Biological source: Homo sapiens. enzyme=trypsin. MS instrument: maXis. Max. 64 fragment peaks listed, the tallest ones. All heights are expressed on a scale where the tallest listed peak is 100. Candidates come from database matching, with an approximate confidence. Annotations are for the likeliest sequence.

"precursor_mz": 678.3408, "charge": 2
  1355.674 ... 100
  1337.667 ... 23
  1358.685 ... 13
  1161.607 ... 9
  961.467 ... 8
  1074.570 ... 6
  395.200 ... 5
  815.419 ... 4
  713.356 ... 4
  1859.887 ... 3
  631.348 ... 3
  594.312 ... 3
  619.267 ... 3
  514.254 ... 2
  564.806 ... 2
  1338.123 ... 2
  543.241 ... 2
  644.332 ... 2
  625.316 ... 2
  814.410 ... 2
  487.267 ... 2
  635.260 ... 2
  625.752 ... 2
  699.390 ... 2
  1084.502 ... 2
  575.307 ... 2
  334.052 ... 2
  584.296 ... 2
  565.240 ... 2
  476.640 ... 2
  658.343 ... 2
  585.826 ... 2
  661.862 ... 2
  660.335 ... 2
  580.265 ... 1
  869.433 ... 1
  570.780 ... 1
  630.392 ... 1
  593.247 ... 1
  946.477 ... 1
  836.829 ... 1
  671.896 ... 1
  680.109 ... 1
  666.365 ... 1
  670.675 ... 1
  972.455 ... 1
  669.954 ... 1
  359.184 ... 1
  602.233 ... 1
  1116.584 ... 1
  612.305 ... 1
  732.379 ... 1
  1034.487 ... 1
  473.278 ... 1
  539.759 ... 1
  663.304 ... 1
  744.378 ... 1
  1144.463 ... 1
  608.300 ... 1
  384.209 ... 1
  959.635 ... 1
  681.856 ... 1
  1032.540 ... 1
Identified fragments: 487.267 is y4; 713.356 is y6; 814.410 is y7; 961.467 is y8; 1074.570 is y9; 1161.607 is y10; 395.200 is b3; 1084.502 is b9; 625.316 is b5-18; 1355.674 is prec
What it could be: {"H[Carbamidomethyl]SIFTPETNPR": "doubtful", "[Carbamidomethyl]-HSIFTPETNPR": "doubtful"}
The fragments leave the site open.
Neutral mass: 1354.667 Da